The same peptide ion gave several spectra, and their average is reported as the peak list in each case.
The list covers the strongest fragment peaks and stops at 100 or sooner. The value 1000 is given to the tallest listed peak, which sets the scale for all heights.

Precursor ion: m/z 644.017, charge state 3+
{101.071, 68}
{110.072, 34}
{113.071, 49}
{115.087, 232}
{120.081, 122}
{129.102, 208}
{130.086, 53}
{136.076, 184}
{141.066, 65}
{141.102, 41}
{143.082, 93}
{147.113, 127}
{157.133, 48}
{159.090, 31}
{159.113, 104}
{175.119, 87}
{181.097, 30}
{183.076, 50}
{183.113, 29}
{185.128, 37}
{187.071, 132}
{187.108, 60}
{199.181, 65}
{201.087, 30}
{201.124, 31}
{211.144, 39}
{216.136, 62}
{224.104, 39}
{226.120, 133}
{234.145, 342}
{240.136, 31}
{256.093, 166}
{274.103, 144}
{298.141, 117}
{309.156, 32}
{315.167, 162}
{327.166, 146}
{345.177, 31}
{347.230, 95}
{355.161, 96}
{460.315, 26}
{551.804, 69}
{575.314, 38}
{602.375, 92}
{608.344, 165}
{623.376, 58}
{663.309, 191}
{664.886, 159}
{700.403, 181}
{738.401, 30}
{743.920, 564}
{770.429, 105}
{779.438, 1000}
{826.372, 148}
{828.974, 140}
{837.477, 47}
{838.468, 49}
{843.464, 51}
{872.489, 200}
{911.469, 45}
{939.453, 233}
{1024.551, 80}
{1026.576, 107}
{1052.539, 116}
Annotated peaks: 175.119: y1, 602.375: y5, 551.804: y10++, 608.344: y11++, 664.886: y12++, 700.403: y13++, 743.920: y14++, 779.438: y15++, 828.974: y16++, 872.489: y17++, 187.071: b2, 274.103: b3, 770.429: y15-H2O++, 256.093: b3-H2O, 355.161: b4-H2O, 157.133: AL-CO internal, 159.113: SV-CO internal, 185.128: AL internal, 187.108: SV internal, 345.177: SVAS internal, 101.071: imm. Q
Candidate sequences: {"ADSVASALITQGVDASRIR": "high, 99%"}
PTMs: none | Elemental formula: C80H140N26O29 | Calculated mass: 1929.0280 Da | Cleavages seen: 10 of 18 | Protein match: Probable lipoprotein YiaD (yiaD, P37665) | Organism: Escherichia coli | Stretches of unproven order: A1-D2, T10-D14, A15-I18

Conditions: Material from Escherichia coli was analysed. Peptides were fragmented with HCD.